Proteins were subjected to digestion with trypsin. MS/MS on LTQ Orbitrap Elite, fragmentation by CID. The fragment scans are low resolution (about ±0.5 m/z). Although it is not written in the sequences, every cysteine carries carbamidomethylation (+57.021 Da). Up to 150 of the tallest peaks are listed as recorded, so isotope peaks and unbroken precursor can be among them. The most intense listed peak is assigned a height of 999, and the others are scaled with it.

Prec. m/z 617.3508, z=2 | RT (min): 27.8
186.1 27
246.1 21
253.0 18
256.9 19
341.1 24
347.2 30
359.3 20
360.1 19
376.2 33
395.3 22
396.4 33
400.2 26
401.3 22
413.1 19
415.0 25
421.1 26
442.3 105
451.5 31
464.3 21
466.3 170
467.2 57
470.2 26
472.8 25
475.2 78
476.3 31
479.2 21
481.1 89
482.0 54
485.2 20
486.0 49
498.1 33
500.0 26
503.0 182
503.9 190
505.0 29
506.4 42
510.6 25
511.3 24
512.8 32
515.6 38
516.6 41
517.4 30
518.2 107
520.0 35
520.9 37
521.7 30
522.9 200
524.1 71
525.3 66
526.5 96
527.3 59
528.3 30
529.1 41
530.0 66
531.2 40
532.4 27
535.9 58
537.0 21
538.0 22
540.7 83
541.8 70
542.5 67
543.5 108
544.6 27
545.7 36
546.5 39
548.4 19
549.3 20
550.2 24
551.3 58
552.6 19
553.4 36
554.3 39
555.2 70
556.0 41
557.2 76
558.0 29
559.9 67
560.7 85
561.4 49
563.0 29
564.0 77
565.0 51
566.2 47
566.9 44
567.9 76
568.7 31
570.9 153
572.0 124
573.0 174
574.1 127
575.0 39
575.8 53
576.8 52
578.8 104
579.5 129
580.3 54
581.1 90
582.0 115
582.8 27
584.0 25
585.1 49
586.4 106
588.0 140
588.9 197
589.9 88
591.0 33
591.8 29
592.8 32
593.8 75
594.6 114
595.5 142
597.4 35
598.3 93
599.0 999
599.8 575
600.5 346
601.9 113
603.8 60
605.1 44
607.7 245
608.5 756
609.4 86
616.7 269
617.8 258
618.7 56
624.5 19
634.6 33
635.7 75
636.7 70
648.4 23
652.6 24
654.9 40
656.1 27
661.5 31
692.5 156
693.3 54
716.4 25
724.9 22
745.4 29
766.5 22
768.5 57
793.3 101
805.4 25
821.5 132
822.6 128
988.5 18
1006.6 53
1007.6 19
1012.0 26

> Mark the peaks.
608.5 (prec-H2O^2), 503.9 (y9^2), 466.3 (y4), 692.5 (y6), 821.5 (y7), 579.5 (y5), 768.5 (b7), 467.2 (y4 isotope), 693.3 (y6 isotope), 580.3 (y5 isotope), 1006.6 (y9), 395.3 (b4-H2O), 246.1 (y2), 1007.6 (y9 isotope)

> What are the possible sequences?
LNGKELLGYAR (99%)